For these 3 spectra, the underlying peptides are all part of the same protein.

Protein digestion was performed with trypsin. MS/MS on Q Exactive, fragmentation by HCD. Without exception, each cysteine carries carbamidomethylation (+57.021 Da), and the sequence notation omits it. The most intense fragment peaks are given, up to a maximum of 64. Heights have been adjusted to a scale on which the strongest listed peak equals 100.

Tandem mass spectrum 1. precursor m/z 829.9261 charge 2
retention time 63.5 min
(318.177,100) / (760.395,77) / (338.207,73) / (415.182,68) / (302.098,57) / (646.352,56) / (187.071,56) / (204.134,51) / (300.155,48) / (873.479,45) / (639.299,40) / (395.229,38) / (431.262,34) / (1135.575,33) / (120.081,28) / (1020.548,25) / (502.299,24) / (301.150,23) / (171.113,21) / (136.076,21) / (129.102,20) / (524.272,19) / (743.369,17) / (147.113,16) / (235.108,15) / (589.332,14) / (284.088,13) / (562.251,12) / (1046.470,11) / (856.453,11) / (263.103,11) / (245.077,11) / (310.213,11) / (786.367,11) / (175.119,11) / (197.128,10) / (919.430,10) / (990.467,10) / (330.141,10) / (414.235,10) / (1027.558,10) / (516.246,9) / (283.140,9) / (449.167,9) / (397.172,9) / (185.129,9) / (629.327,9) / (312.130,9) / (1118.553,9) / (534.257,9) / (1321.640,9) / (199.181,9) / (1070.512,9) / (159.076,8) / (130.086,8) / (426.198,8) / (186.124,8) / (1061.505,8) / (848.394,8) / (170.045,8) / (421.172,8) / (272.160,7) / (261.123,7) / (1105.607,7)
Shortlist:
- [-17.0265]-QILGEDFLNGSAINGK	secure, 99%
Peak annotations: 120.081 is immonium F | 129.102 is y1-H2O | 130.086 is y1-NH3 | 147.113 is y1 | 159.076 is int. SA | 171.113 is int. LG | 185.129 is int. AI | 186.124 is y2-H2O | 187.071 is int. GE | 197.128 is a2 | 204.134 is y2 | 235.108 is int. DF-CO | 245.077 is int. ED | 263.103 is int. DF | 272.160 is int. SAI | 284.088 is int. GED-H2O | 300.155 is int. LGE | 301.150 is y3-NH3 | 302.098 is int. GED | 310.213 is a3 | 318.177 is y3 | 330.141 is int. NGSA | 338.207 is b3 | 395.229 is b4 | 414.235 is y4-NH3 | 415.182 is int. LGED | 431.262 is y4 | 449.167 is int. GEDF | 502.299 is y5 | 524.272 is b5 | 589.332 is y6 | 629.327 is y7-NH3 | 639.299 is b6 | 646.352 is y7 | 743.369 is y8-NH3 | 760.395 is y8 | 786.367 is b7 | 856.453 is y9-NH3 | 873.479 is y9 | 1020.548 is y10 | 1070.512 is b10 | 1118.553 is y11-NH3 | 1135.575 is y11 | 1321.640 is y13

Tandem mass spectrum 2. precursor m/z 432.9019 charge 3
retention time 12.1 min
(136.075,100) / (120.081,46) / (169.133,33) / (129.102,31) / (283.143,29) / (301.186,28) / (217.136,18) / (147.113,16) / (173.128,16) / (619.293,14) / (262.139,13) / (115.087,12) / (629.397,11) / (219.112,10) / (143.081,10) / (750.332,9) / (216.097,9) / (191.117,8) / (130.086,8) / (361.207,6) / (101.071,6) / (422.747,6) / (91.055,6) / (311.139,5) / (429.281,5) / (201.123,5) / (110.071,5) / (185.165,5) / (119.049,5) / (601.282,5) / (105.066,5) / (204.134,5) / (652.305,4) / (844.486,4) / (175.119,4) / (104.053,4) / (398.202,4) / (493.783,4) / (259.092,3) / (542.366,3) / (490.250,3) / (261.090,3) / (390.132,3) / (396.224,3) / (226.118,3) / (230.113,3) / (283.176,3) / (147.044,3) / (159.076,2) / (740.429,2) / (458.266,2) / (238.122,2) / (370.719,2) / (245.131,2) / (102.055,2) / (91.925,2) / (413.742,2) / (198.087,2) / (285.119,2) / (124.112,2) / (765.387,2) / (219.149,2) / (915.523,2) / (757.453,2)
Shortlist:
- YFAASQSLKPGK	secure, 99%
Peak annotations: 101.071 is immonium Q | 115.087 is int. AA-CO | 120.081 is immonium F | 129.102 is y1-H2O | 130.086 is y1-NH3 | 136.075 is immonium Y | 143.081 is int. AA | 147.113 is y1 | 159.076 is int. AS | 173.128 is int. SL-CO | 191.117 is int. FA-CO | 198.087 is int. SQ-H2O | 201.123 is int. SL | 204.134 is y2 | 216.097 is int. SQ | 219.112 is int. FA | 230.113 is int. AAS | 283.143 is a2 | 283.176 is y3-H2O | 301.186 is y3 | 311.139 is b2 | 370.719 is y7-NH3++ | 413.742 is y8-H2O++ | 422.747 is y8++ | 429.281 is y4 | 458.266 is y9++ | 490.250 is b9-NH3++ | 493.783 is y10++ | 542.366 is y5 | 629.397 is y6 | 740.429 is y7-NH3 | 757.453 is y7 | 844.486 is y8 | 915.523 is y9

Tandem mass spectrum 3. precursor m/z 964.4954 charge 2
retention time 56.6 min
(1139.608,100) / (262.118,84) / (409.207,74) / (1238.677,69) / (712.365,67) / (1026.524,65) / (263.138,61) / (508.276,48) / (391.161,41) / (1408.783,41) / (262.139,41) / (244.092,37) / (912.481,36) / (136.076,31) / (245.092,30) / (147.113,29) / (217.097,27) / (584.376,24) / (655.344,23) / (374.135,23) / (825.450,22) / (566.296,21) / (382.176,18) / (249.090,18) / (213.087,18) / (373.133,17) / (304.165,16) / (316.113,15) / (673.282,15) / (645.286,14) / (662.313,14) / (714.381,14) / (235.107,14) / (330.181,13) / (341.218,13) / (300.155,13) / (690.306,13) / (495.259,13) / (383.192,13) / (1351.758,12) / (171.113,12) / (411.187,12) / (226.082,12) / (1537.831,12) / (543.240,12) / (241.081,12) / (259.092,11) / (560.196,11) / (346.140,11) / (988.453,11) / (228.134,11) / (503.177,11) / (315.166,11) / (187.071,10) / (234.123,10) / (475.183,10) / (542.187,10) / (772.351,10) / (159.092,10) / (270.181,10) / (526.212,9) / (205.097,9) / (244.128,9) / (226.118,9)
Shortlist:
- FNEEGLVLNSLGFVFDK	secure, 99%
Peak annotations: 147.113 is y1 | 171.113 is int. GL | 187.071 is int. EG | 205.097 is int. GF | 226.082 is int. NE-H2O | 228.134 is int. LN | 234.123 is a2 | 241.081 is int. EE-H2O | 244.092 is int. NE | 244.128 is y2-H2O | 245.092 is b2-NH3 | 259.092 is int. EE | 262.118 is b2 | 262.139 is y2 | 270.181 is int. GLV | 300.155 is int. EGL | 304.165 is int. GFV | 315.166 is int. LNS | 316.113 is int. EEG | 373.133 is int. NEE | 374.135 is b3-NH3 | 391.161 is b3 | 409.207 is y3 | 503.177 is b4-NH3 | 508.276 is y4 | 560.196 is b5-NH3 | 655.344 is y5 | 662.313 is a6 | 673.282 is b6-NH3 | 690.306 is b6 | 712.365 is y6 | 772.351 is b7-NH3 | 825.450 is y7 | 912.481 is y8 | 1026.524 is y9 | 1139.608 is y10 | 1238.677 is y11 | 1351.758 is y12 | 1408.783 is y13 | 1537.831 is y14

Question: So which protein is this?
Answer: Extracellular solute-binding protein family 1 (Cst_c26520, L7VS50, Thermoclostridium stercorarium).

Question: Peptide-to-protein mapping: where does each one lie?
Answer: QILGEDFLNGSAINGK (148-163), YFAASQSLKPGK (298-309), FNEEGLVLNSLGFVFDK (428-444).

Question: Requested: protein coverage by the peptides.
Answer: The peptides include 45 of the 508 residues of the protein (9%).